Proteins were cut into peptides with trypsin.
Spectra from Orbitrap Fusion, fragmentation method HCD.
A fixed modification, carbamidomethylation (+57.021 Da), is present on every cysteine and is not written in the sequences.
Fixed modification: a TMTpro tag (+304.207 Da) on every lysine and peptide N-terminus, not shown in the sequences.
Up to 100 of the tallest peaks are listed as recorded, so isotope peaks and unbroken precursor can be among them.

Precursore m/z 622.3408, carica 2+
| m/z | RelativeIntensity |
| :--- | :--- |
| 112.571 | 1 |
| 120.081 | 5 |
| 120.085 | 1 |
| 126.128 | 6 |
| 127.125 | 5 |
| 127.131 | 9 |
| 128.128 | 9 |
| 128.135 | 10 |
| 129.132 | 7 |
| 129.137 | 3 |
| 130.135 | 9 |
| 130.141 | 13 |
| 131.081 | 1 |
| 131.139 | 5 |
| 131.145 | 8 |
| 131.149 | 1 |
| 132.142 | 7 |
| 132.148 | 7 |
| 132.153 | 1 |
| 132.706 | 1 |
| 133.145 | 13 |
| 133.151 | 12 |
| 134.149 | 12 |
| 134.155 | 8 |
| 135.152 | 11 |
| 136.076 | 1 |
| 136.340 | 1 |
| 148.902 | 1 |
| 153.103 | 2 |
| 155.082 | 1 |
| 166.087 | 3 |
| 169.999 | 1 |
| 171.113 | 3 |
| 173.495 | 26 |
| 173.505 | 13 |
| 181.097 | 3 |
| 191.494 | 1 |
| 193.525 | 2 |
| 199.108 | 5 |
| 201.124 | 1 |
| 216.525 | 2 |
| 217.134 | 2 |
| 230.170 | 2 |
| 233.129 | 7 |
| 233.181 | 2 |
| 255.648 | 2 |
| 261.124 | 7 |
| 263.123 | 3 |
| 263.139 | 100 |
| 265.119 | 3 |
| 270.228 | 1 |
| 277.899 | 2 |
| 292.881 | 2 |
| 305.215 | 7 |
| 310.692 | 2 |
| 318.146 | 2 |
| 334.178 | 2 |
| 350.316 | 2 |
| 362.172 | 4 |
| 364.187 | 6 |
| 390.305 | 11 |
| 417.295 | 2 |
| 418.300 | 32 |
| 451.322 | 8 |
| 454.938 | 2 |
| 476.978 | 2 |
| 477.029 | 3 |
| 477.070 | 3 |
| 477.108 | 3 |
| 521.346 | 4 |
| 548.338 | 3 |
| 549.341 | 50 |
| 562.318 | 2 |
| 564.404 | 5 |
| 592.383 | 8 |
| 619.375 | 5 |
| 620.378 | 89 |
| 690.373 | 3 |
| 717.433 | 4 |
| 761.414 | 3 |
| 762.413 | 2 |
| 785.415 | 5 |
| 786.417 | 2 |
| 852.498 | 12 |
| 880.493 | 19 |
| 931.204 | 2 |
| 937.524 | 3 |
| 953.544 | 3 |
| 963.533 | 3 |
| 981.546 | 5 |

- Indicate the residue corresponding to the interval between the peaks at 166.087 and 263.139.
  Observed 97.052, residue mass 97.053, matched to proline (P).

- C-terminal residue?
  F, that is, phenylalanine.

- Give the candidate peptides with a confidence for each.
  LMAPYTPF
ID confidence: 99%

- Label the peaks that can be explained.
  F immonium 120.081 | tag reporter 126.128 | tag reporter 127.125 | tag reporter 127.131 | tag reporter 128.128 | tag reporter 128.135 | tag reporter 129.132 | tag reporter 129.137 | tag reporter 130.135 | tag reporter 130.141 | tag reporter 131.139 | tag reporter 131.145 | tag reporter 131.149 | tag reporter 132.142 | tag reporter 132.148 | tag reporter 132.153 | tag reporter 133.145 | tag reporter 133.151 | tag reporter 134.149 | tag reporter 134.155 | tag reporter 135.152 | Y immonium 136.076 | y1 166.087 | int. TP-CO 171.113 | int. TP-H2O 181.097 | int. TP 199.108 | int. PY-CO 233.129 | int. PY 261.124 | y2 263.139 | int. YT 265.119 | cleaved tag 305.215 | int. PYT 362.172 | y3 364.187 | a1 390.305 | b1 418.300 | a2 521.346 | b2 549.341 | a3 592.383 | b3 620.378 | b4 717.433 | a5 852.498 | b5 880.493 | a6 953.544 | b6-H2O 963.533 | b6 981.546

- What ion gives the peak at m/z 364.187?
  The signal at m/z 364.187 corresponds to y3, namely the last 3 residues (TPF), charge 1+.

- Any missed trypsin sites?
  Missed sites: 0.